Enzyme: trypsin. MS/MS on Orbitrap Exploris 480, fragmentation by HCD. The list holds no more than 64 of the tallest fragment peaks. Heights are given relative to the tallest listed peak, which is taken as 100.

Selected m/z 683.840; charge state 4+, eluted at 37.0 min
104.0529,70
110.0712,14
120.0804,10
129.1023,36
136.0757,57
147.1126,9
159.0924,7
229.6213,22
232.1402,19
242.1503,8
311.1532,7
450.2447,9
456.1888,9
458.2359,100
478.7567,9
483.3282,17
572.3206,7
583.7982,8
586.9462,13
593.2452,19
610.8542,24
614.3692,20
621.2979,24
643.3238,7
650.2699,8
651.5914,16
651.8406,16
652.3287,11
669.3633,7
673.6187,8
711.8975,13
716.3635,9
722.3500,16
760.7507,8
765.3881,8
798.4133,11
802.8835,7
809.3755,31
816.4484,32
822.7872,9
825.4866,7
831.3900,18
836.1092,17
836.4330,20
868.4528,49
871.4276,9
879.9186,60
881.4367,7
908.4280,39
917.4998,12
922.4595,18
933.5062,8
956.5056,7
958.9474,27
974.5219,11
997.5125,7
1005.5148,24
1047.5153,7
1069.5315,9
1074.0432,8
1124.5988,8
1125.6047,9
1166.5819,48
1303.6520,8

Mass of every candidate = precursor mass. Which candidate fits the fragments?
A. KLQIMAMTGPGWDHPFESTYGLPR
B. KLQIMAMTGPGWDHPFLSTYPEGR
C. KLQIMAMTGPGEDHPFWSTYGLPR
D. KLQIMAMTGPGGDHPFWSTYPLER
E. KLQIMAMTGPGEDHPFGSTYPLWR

B, peptide KLQIMAMTGPGWDHPFLSTYPEGR.

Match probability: 0.99
What each peak is: 104.0529 (imm(M)), 110.0712 (imm(H)), 120.0804 (imm(F)), 136.0757 (imm(Y)), 159.0924 (imm(W)), 229.6213 (y4^2+), 232.1402 (y2), 242.1503 (LQ internal), 311.1532 (y5^2+), 450.2447 (b8-H2O^2+), 456.1888 (PGWD internal), 458.2359 (y4), 478.7567 (b9-H2O^2+), 483.3282 (b4), 583.7982 (y10^2+), 586.9462 (y15^3+), 593.2452 (PGWDH internal), 614.3692 (b5), 621.2979 (y5), 643.3238 (y11-H2O^2+), 652.3287 (y11^2+), 722.3500 (y6), 802.8835 (y13^2+), 809.3755 (y7), 816.4484 (b7), 831.3900 (y14^2+), 879.9186 (y15^2+), 908.4280 (y16^2+), 917.4998 (b8), 922.4595 (y8), 956.5056 (b9-H2O), 958.9474 (y17^2+), 974.5219 (b9), 1047.5153 (b19-H2O^2+), 1069.5315 (y9), 1166.5819 (y10), 1303.6520 (y11)